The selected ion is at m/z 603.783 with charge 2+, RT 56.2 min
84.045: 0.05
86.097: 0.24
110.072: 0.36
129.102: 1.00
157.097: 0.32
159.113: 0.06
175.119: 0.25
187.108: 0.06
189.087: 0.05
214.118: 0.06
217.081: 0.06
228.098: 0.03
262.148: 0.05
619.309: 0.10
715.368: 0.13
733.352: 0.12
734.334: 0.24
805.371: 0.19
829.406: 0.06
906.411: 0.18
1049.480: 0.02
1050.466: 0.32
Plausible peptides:
1. GVGSTADLDQ(+0.98)SR (0.95)
Formula: C47H79N15O22
Organism: Pseudomonas putida
Residues the ladder does not order: G1-V2, L8-Q10
Peak labels: 86.097 -> imm. L/I | 129.102 -> a2 | 157.097 -> b2 | 175.119 -> y1 | 189.087 -> int(ST) | 214.118 -> b3 | 217.081 -> int(Q(+0.98)S) | 262.148 -> y2 | 619.309 -> y5 | 734.334 -> y6 | 805.371 -> y7 | 906.411 -> y8 | 1050.466 -> y10

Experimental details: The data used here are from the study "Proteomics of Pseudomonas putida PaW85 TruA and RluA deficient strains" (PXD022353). Sample species: Pseudomonas putida KT2440. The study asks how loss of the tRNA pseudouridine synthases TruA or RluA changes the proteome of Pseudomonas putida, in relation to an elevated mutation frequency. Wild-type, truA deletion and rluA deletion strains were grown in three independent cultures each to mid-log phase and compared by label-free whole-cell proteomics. Sample conditions: strain: PaW85 (KT2440 isogenic); material: whole cells; genotype: rluA deletion; medium: M9 glucose + casamino acids; time: mid-log phase. The sample was digested using trypsin. Tandem mass spectra were obtained on LTQ Orbitrap XL.